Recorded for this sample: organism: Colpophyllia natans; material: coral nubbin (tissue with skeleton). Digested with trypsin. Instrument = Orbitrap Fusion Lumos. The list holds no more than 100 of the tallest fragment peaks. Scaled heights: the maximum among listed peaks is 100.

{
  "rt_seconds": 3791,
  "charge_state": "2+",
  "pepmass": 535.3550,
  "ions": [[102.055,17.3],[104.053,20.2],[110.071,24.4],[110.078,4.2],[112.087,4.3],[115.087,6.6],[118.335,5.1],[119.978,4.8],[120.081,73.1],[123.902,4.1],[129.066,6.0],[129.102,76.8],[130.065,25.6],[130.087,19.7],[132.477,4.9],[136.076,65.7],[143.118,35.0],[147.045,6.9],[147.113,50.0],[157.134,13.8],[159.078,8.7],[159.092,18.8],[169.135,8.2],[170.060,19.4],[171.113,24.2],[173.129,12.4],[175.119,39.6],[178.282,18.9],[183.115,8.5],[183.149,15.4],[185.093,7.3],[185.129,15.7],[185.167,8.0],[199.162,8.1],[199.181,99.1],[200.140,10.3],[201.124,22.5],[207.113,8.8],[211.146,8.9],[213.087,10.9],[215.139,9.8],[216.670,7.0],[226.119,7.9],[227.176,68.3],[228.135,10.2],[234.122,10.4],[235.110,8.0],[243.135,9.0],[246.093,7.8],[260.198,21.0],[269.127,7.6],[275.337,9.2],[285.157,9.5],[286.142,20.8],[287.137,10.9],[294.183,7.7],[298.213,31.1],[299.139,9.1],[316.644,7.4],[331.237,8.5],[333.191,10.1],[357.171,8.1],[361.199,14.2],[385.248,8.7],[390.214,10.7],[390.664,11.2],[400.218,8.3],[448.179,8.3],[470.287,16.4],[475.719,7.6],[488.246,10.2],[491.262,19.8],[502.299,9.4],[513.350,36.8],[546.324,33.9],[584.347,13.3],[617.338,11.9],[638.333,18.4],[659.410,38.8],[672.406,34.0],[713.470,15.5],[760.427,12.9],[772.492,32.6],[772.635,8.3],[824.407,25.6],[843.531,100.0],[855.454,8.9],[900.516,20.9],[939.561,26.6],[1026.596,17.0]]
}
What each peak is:
* 129.10 = y1-18
* 130.09 = y1-17
* 147.11 = y1
* 199.18 = a2
* 227.18 = b2
* 260.20 = y2
* 269.13 = SQA-18 internal
* 287.14 = SQA internal
* 298.21 = b3
* 331.24 = y3
* 385.25 = ALLS internal
* 400.22 = LSQA internal
* 546.32 = y5
* 659.41 = y6
* 772.49 = y7
* 843.53 = y8
ID: LLALLSQALK, probability 99%
Calculated monoisotopic mass: 1068.6907 Da
Precursor error: +4.5 ppm
Matched intensity: 36%
Neutral mass: 1068.695 Da
Likely also present: LGNFFSPETVPLRK [z=3] - b2 171.11, b3 285.16, y4 513.35, y6 713.47, y8 939.56, y9 1026.60